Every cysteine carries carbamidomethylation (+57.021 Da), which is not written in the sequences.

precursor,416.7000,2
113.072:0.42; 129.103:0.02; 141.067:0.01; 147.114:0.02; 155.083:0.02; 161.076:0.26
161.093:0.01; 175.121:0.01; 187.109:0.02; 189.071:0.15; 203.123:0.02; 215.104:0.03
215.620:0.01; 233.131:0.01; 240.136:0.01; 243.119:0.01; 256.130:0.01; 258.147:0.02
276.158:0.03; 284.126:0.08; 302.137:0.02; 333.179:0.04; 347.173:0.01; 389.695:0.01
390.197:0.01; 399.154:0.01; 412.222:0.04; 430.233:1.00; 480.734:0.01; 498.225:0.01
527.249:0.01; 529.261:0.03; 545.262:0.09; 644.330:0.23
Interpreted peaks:
y1-H2O	129.103
y1	147.114
int. PG	155.083
a2	161.076
int. VD-CO	187.109
b2	189.071
int. VD	215.104
y4^2	215.620
y2-H2O	258.147
y2	276.158
int. PGE	284.126
y3	333.179
int. DPGE	399.154
y4-H2O	412.222
y4	430.233
y5-H2O	527.249
y5	545.262
y6	644.330
Proposed peptide: GMVDPGEK
Est. probability: 99%
Other possibilities: -
Precursor error: +7.0 ppm
Matched intensity: 77%
Bonds covered: 6 of 7
Protein match: ADP-ribose pyrophosphatase, mitochondrial (NUDT9, Q9BW91)
Protein positions: 215-222
Taxon: Homo sapiens
Stretches of unproven order: G1-M2

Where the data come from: Sample: Homo sapiens. These are HCD spectra.